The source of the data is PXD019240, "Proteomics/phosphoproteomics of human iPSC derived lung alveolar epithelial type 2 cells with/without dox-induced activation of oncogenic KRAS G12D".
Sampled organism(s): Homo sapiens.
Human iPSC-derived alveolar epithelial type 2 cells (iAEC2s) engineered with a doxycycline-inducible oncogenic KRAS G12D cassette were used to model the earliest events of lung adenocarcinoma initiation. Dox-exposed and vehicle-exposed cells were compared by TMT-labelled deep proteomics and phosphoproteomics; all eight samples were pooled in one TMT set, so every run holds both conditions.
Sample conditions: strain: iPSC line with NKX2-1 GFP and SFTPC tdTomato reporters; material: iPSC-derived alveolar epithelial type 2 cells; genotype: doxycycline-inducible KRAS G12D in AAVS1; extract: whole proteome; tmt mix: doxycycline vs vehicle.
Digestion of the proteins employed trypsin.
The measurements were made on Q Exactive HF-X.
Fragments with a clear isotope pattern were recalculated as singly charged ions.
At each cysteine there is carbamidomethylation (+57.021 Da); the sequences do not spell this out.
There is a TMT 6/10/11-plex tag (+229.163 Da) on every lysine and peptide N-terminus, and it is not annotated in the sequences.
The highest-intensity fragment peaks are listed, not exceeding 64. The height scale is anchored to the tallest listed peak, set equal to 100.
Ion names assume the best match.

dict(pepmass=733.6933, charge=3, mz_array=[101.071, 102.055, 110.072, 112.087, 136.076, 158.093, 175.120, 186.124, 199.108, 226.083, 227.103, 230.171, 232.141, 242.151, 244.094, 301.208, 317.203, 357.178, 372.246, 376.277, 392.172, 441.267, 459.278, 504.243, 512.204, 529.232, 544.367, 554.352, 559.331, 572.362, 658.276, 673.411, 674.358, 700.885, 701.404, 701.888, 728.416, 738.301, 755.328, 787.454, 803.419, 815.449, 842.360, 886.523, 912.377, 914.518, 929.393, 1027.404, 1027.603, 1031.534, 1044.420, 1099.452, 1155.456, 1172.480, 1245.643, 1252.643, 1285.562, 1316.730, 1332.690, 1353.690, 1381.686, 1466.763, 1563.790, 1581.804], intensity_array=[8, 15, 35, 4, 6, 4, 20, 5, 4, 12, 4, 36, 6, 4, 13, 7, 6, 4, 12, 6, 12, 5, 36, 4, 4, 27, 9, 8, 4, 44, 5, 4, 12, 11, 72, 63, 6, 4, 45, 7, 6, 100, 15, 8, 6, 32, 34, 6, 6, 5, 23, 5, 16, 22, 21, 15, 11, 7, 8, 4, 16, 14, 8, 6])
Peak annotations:
101.071  imm Q
102.055  imm E
110.072  imm H
112.087  imm R-NH3
158.093  y1-NH3
175.120  y1
199.108  int. PE-CO
226.083  int. EN-H2O
227.103  int. PE
230.171  intact tag
232.141  y2
242.151  int. LQ
244.094  int. EN
301.208  b1
357.178  int. IEN
372.246  b2
392.172  y3
441.267  b3-H2O
459.278  b3
512.204  y4-NH3
529.232  y4
544.367  a4
554.352  b4-H2O
572.362  b4
658.276  y5
673.411  a5
701.404  b5
738.301  y6-NH3
755.328  y6
787.454  a6
815.449  b6
842.360  y7
886.523  a7
914.518  b7
929.393  y8
1027.603  b8
1044.420  y9
1155.456  y10-NH3
1172.480  y10
1285.562  y11
Best candidate: AASIENVLQDSSPEHCGR, 99%
Modifications: only the fixed ones
Elemental formula: C87[13C]4H148N27[15N]O33S
Mass error: -0.4 ppm
Explained intensity: 75%
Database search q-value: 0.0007
Protein: E3 ubiquitin-protein ligase MGRN1 (MGRN1, O60291)
Position in protein: 513-530
Organism: Homo sapiens